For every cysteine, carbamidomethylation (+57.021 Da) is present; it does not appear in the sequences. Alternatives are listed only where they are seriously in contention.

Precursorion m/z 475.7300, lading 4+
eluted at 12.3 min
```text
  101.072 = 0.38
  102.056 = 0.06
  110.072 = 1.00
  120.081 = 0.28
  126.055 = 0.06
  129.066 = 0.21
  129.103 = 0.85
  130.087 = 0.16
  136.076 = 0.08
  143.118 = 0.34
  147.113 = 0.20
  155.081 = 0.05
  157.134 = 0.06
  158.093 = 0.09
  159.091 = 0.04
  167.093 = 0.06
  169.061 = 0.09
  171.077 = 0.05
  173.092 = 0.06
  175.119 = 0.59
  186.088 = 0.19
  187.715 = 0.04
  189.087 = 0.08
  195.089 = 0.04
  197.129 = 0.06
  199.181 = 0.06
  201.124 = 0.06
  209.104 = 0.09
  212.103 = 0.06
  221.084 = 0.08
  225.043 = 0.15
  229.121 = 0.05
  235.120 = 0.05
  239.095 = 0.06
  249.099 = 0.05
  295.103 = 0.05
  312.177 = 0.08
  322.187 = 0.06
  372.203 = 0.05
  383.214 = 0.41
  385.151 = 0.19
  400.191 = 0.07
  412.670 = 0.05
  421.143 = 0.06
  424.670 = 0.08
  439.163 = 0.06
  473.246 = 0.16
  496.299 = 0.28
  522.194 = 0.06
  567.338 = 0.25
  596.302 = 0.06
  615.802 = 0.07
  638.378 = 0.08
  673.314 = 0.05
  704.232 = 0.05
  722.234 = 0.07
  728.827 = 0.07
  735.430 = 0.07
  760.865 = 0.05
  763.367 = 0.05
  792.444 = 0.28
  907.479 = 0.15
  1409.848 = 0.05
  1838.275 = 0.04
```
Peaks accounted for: 175.119: y1 | 312.177: y2 | 383.214: y3 | 496.299: y4 | 567.338: y5 | 638.378: y6 | 735.430: y7 | 792.444: y8 | 907.479: y9 | 615.802: y12^2+ | 673.314: y13^2+ | 129.066: b2 | 158.093: y1-NH3 | 728.827: y14-NH3^2+ | 101.072: a2 | 155.081: internal GP | 167.093: internal GH-CO | 186.088: internal GQ | 195.089: internal GH | 209.104: internal AH | 322.187: internal LAH | 102.056: immonium E | 110.072: immonium H
Likeliest peptide: AGQGLQN(+0.98)GHEDGPAALAHR, 0.95
PTMs: deamidation on N7
Matched intensity: 52%
Cleavages seen: 12 of 18
Species: Homo sapiens

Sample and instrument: The sample originates from Homo sapiens. The sample: strain: primary human umbilical vein endothelial cells (HUVEC); material: cells; extract: nuclear protein fraction; treatment: untreated control; method: Q Exactive, data-dependent label-free. For digestion, trypsin was used. MS/MS fragmentation: HCD.